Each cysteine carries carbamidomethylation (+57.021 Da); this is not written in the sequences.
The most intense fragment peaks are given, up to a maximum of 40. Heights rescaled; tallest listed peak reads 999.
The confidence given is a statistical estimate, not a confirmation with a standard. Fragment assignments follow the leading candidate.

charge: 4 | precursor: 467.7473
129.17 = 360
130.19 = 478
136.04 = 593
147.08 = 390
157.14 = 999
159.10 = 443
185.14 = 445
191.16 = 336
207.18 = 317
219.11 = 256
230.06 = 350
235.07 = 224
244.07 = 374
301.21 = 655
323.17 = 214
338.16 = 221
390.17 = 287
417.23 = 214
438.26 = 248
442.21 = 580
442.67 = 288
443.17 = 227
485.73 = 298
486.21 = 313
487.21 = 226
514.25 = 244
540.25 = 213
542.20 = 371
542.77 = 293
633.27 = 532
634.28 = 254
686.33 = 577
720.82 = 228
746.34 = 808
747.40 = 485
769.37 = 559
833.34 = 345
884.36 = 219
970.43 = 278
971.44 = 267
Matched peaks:
mz,ion
147.08,y1
159.10,immonium W
301.21,b3
390.17,y4
442.21,y8^2
485.73,y9^2
486.21,b5
542.20,y10^2
633.27,y6
634.28,y6 isotope
720.82,y13^2
746.34,y7
747.40,y7 isotope
970.43,y9
Likeliest peptide: ANDKGWILSHLENSGVK (confident, 99%)
Elemental formula: C82H130N24O26
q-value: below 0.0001
Protein: Aminomethyltransferase (gcvT, Q113P0)
Position in protein: 134-150
Residues the ladder does not order: A1-D3, W6-I7, E12-N13, S14-V16

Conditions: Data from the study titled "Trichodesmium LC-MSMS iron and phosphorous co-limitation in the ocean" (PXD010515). Sample source (organism): Trichodesmium erythraeum IMS101. Conditions of this sample: strain: IMS101. Digestion protease: trypsin. Mass spectrometer: Orbitrap Fusion. MS2 resolution: low (0.5 m/z tolerance).